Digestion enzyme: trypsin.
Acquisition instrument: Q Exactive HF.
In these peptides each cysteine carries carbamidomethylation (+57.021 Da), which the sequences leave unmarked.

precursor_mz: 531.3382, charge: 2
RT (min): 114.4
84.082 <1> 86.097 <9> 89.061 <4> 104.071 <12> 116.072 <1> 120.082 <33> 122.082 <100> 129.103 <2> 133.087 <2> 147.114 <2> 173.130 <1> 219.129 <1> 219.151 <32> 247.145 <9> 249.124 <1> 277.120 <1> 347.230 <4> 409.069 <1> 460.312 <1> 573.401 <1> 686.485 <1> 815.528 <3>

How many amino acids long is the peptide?
It contains 9 residues.

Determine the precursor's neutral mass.
From (m/z − 1.00728) × 2 we get 1060.662 Da.

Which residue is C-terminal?
Lysine, i.e. K.

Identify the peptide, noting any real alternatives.
VFELILSLK, confident, 99%

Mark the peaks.
84.082 (immonium K-NH3) | 86.097 (immonium L/I) | 120.082 (immonium F) | 129.103 (y1-H2O) | 147.114 (y1) | 219.151 (a2) | 247.145 (b2) | 249.124 (int. FE-CO) | 277.120 (int. FE) | 347.230 (y3) | 460.312 (y4) | 573.401 (y5) | 686.485 (y6) | 815.528 (y7)

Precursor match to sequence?
Calc. m/z 531.3339, error +8.1 ppm.

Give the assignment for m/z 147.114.
What appears at m/z 147.114 is y1, namely the last residue (K), charge 1+.

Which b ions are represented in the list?
b2.